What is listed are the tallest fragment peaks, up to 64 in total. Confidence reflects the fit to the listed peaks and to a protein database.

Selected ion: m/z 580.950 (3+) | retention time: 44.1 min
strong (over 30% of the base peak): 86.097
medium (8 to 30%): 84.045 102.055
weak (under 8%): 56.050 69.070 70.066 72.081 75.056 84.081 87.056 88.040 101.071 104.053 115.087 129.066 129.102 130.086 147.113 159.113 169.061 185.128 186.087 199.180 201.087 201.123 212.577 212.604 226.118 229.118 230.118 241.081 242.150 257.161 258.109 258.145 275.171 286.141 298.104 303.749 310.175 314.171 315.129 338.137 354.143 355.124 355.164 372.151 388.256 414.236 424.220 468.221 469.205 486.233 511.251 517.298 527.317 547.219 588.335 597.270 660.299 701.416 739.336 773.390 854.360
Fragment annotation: [(147.11, "y1+"), (275.17, "y2+"), (388.26, "y3+"), (517.30, "y4+"), (588.34, "y5+"), (701.42, "y6+"), (258.11, "b2+"), (372.15, "b3+"), (469.21, "b4+"), (129.10, "y1-H2O+"), (130.09, "y1-NH3+"), (257.16, "y2-H2O+"), (258.15, "y2-NH3+"), (241.08, "b2-NH3+"), (354.14, "b3-H2O+"), (355.12, "b3-NH3+"), (101.07, "a1+"), (185.13, "internal-LA"), (186.09, "internal-GQ"), (201.09, "internal-AE"), (226.12, "internal-PQ"), (242.15, "internal-LQ"), (314.17, "internal-ELA"), (315.13, "internal-QEG"), (355.16, "internal-PQE"), (70.07, "P immonium"), (84.05, "E-H2O immonium"), (84.08, "K-NH3 immonium"), (86.10, "L/I immonium"), (87.06, "N immonium"), (102.06, "E immonium")]
Top candidate: QENPQEGQELAELQK (confident, 99%)
PTMs: none
Formula: C72H117N21O29
Monoisotopic mass: 1739.8326 Da
Source protein: Proline--tRNA ligase (proS, A0ABM9MRV8)
Species: Fructobacillus tropaeoli
Precursor neutral mass: 1739.828 Da

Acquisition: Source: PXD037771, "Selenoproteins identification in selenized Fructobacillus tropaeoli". The biological source of the sample is Fructobacillus tropaeoli. The sample: strain: CRL 2034; material: cell-free extract; medium: MRSf; time: 24 h growth; extract: size-exclusion chromatography selenium peak fraction, trypsin digest. The digestion used trypsin. For these measurements the instrument was Q Exactive HF and fragmentation was done by HCD.